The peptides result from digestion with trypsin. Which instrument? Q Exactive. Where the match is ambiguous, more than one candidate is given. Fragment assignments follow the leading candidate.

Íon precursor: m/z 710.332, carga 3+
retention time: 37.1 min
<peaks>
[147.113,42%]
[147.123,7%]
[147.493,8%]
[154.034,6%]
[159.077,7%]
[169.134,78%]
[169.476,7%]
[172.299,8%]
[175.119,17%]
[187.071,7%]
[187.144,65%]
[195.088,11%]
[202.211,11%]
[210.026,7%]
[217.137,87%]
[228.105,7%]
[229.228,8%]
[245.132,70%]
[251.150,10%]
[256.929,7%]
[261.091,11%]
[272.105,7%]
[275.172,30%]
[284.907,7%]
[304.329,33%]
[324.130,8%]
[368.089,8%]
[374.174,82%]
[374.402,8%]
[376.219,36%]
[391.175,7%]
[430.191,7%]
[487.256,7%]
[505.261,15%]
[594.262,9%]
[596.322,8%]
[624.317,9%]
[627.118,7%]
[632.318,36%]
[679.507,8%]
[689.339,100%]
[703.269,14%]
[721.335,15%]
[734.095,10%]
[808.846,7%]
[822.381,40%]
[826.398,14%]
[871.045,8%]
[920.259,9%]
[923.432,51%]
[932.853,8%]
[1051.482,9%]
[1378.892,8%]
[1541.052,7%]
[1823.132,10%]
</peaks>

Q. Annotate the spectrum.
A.
y1 147.113
internal GT 159.077
internal GE 187.071
internal HG 195.088
a2 217.137
b2 245.132
internal LH 251.150
internal ME 261.091
y3 275.172
internal HGE 324.130
b3 374.174
y4 376.219
b4 487.256
y5 505.261
a5 596.322
b5 624.317
y7 721.335
y8 822.381
y9 923.432
b10-H2O 1051.482

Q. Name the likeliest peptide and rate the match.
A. LMELHGEGTTHTTTDETGAK (near certain, 99%)

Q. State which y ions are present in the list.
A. y1, y3, y4, y5, y7, y8 and y9.